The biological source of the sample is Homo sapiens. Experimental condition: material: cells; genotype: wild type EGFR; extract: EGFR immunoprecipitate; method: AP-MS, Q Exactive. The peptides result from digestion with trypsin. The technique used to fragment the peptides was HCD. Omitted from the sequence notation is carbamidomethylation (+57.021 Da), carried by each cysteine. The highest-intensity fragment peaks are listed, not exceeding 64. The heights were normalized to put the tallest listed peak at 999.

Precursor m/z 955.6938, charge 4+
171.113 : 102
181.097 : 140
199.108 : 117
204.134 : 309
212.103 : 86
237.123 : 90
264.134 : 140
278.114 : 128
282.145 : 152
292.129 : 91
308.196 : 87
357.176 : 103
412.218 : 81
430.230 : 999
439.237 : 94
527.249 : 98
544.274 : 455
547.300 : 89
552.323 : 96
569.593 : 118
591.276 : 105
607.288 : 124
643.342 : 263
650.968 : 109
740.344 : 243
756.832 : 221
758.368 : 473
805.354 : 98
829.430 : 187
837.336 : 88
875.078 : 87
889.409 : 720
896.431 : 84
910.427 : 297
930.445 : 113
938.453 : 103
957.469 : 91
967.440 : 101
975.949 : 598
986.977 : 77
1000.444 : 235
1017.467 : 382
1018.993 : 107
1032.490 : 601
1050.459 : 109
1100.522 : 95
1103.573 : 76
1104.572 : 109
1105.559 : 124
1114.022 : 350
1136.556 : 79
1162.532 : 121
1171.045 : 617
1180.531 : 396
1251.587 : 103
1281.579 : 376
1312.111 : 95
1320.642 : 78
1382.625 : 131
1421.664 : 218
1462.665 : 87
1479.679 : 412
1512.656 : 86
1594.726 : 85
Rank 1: KFRDEATCKDTCPPLMLYNPTTYQMDVNPEGK - 0.99
PTMs: only the fixed ones
Elemental formula: C164H255N43O54S4
Precursor mass error: +1.3 ppm
Intensity explained: 82%
Cleavages seen: 21 of 31
From protein: Epidermal growth factor receptor (EGFR, P00533)
Position in protein: 253-284
Precursor neutral mass: 3818.746 Da
Peak labels: 171.113 [internal-PT-CO], 181.097 [internal-PT-H2O], 199.108 [internal-PT], 204.134 [y2], 212.103 [internal-NP], 264.134 [internal-YQ-CO], 278.114 [internal-YN], 292.129 [internal-YQ], 308.196 [internal-PPL], 412.218 [y4-H2O], 430.230 [y4], 439.237 [internal-PPLM], 527.249 [y5-NH3], 544.274 [y5], 547.300 [b4], 552.323 [internal-PPLML], 569.593 [b14³⁺], 591.276 [internal-PTTYQ], 607.288 [b15³⁺], 643.342 [y6], 650.968 [b16³⁺], 740.344 [y13²⁺], 756.832 [b12²⁺], 758.368 [y7], 805.354 [b13²⁺], 889.409 [y8], 910.427 [b15²⁺], 967.440 [b16-NH3²⁺], 975.949 [b16²⁺], 1000.444 [y9-NH3], 1017.467 [y9], 1032.490 [b17²⁺], 1114.022 [b18²⁺], 1136.556 [b9], 1171.045 [b19²⁺], 1180.531 [y10], 1251.587 [b10], 1281.579 [y11], 1312.111 [b22-NH3²⁺], 1382.625 [y12], 1462.665 [y13-NH3], 1479.679 [y13], 1512.656 [b12]